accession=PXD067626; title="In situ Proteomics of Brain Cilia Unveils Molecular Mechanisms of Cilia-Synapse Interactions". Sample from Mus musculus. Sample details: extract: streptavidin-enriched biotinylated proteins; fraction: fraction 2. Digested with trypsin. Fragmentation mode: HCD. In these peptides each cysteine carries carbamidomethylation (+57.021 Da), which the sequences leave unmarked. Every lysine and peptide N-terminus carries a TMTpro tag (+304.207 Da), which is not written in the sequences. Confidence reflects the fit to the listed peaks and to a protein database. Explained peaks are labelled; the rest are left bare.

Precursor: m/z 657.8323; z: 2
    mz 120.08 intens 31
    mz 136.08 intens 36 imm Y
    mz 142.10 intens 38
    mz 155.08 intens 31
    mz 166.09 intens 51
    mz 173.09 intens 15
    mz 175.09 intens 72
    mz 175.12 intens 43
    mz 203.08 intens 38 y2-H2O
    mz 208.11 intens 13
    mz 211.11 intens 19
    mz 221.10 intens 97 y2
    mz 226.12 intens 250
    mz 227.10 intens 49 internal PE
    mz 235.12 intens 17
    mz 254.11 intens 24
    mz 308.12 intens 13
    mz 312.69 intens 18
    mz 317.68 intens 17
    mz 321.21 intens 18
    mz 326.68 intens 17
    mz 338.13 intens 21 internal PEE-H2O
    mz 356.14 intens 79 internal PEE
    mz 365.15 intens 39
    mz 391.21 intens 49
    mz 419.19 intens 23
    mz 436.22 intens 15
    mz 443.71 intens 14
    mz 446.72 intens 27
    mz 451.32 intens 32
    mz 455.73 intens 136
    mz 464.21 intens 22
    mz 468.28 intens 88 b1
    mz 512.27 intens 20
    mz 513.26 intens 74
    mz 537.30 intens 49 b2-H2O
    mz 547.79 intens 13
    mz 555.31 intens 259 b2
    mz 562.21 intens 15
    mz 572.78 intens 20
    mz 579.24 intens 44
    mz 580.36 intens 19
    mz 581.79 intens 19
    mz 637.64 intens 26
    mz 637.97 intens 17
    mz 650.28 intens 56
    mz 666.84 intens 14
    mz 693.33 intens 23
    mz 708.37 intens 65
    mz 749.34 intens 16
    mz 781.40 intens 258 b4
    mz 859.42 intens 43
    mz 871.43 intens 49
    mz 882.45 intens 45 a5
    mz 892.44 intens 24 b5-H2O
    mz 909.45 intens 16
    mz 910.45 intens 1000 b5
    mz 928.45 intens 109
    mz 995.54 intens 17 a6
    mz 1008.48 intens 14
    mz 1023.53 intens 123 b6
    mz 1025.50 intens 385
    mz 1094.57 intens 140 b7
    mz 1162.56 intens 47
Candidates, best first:
1) YSPEEIAMA [99%]
Modifications: only the fixed ones
Formula: C52[13C]7H92N10[15N]2O19S
Theoretical neutral mass: 1313.6498 Da
Mass error: +0.2 ppm
Bonds covered: 6 of 8
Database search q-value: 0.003
Protein match: Fructose-bisphosphate aldolase C (Aldoc, P05063)
Species: Mus musculus
Termini: one end was not made by the enzyme